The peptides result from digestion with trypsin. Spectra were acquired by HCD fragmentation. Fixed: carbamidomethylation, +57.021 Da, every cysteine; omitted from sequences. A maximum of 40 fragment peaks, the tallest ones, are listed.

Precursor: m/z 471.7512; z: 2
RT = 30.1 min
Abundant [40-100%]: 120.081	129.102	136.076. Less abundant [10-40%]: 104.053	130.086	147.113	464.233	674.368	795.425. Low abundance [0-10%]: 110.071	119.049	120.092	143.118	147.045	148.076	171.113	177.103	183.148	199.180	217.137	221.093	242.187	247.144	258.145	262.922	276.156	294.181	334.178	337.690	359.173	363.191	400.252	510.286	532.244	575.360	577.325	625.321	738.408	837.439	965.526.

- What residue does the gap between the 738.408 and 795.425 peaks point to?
  That is a gap of 57.017, so it matches glycine (G) (residue mass 57.021).

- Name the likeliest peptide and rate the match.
  FGIDTYVK, firm, 99%

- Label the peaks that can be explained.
  120.081	imm(F)
129.102	y1-H2O
130.086	y1-NH3
136.076	imm(Y)
143.118	GI-CO internal
147.113	y1
171.113	GI internal
177.103	a2
510.286	y4
625.321	y5
738.408	y6
795.425	y7

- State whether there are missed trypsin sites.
  No missed sites.

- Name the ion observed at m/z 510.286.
  m/z 510.286 is due to y4, that is, the last 4 residues (TYVK), charge 1+.

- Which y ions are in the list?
  y1, y4, y5, y6 and y7.

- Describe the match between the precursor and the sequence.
  Calculated m/z: 471.7502; error: +2.1 ppm.